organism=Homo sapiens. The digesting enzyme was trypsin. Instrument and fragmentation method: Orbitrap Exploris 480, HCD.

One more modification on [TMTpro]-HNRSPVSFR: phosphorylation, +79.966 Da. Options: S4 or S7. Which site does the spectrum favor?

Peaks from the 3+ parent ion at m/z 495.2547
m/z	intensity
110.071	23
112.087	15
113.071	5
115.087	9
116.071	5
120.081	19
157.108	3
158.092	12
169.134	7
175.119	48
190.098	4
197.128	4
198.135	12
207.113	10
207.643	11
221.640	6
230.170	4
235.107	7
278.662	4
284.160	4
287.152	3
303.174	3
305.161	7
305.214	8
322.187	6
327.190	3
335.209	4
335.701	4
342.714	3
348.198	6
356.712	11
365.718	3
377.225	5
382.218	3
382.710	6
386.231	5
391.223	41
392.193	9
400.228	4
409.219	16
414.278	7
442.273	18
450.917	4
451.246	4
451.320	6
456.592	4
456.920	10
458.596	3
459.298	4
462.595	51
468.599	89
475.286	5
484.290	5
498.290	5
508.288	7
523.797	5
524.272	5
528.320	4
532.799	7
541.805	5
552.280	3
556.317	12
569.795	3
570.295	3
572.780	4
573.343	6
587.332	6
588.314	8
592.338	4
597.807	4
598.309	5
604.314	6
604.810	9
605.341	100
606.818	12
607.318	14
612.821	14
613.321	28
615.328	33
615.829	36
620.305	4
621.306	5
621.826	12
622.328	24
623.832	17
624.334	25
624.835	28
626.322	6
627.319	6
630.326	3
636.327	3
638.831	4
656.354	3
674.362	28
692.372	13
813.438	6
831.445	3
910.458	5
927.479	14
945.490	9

The position is S4, as in [TMTpro]-HNRS[Phospho]PVSFR. Ion(s) y3 at 409.219, y4 at 508.288 and y5 at 605.341: match for S4, no match for S7.

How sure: secure, 99%
Explained peaks: imm H = 110.071, imm R-NH3 = 112.087, imm F = 120.081, y1-H2O = 157.108, y1-NH3 = 158.092, int PV-CO = 169.134, y1 = 175.119, int PV = 197.128, int SF-CO = 207.113, b1²⁺ = 221.640, int SF = 235.107, b2²⁺ = 278.662, int PVS = 284.160, y5²⁺ = 303.174, y2-NH3 = 305.161, cleaved tag = 305.214, y2 = 322.187, b3-NH3²⁺ = 348.198, b3²⁺ = 356.712, b4-H3PO4²⁺ = 391.223, y3-NH3 = 392.193, y3 = 409.219, a1 = 414.278, b1 = 442.273, prec-H3PO4³⁺ = 462.595, y4 = 508.288, a2 = 528.320, b7-H3PO4²⁺ = 532.799, b2 = 556.317, b7-H2O²⁺ = 572.780, y5-H2O = 587.332, y5-NH3 = 588.314, y5 = 605.341, y6-H3PO4 = 674.362